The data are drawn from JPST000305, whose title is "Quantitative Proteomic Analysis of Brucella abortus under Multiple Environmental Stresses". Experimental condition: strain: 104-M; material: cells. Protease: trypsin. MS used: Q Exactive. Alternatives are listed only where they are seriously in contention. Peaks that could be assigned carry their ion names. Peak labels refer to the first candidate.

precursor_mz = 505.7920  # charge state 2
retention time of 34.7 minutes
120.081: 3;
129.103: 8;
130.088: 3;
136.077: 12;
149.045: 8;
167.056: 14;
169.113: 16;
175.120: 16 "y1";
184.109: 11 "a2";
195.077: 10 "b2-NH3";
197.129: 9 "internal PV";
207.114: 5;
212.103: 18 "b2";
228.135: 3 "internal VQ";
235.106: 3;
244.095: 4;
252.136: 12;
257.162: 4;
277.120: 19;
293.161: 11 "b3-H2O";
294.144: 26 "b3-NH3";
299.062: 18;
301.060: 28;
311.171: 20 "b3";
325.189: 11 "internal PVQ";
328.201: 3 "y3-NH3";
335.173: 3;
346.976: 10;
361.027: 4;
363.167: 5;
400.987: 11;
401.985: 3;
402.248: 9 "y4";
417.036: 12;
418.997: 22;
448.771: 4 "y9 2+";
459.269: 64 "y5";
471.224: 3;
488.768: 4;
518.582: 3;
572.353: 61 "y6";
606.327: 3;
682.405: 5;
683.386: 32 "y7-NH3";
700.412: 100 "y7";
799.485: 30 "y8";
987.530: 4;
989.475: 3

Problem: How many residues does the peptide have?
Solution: Length: 10 residues.

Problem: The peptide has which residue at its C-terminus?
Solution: Arginine (R)

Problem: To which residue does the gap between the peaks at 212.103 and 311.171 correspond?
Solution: Gap: 99.068 | Match: valine (V) | Residue mass: 99.068

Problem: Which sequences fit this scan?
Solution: NPVQLGGGIR, probability 0.99

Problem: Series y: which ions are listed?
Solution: y1, y4, y5, y6, y7, y8 and y9.